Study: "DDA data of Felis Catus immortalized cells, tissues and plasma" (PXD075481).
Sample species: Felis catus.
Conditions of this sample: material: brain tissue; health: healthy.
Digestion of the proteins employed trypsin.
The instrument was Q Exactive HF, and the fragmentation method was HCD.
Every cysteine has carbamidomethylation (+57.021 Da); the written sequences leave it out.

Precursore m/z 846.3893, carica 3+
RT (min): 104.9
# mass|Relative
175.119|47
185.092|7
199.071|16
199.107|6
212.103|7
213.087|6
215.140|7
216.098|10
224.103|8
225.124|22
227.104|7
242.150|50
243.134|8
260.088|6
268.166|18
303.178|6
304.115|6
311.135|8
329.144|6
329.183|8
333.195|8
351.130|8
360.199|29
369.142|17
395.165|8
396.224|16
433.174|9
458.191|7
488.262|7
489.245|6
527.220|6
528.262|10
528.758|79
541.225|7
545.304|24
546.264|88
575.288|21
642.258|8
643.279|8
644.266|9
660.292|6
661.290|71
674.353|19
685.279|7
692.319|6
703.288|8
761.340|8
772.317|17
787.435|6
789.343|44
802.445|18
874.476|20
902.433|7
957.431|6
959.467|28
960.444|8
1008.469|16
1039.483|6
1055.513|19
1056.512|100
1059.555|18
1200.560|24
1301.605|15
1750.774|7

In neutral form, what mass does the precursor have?
2536.146 Da; that is (m/z − 1.00728) times 3.

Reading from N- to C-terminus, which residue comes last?
Arginine, R.

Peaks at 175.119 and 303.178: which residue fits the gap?
The spacing of 128.059 matches glutamine (Q), whose residue mass is 128.059.

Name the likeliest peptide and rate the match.
LQSTDFSPSGSETGSPGLQN[Deamidated]GEGQR, probability 0.99

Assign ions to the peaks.
175.119 -> y1; 185.092 -> internal SP; 216.098 -> internal QS; 225.124 -> b2-NH3; 242.150 -> b2; 268.166 -> internal PGL; 303.178 -> y2; 304.115 -> internal STD; 329.144 -> internal SPSG; 329.183 -> b3; 360.199 -> y3; 396.224 -> internal PGLQ; 458.191 -> internal PSGSE; 489.245 -> y4; 528.758 -> y10^2; 546.264 -> y5; 643.279 -> y6-H2O; 644.266 -> y6-NH3; 661.290 -> y6; 692.319 -> b6; 761.340 -> b7-H2O; 772.317 -> y7-NH3; 789.343 -> y7; 902.433 -> y8; 1039.483 -> y10-NH3; 1056.512 -> y10; 1200.560 -> y12; 1301.605 -> y13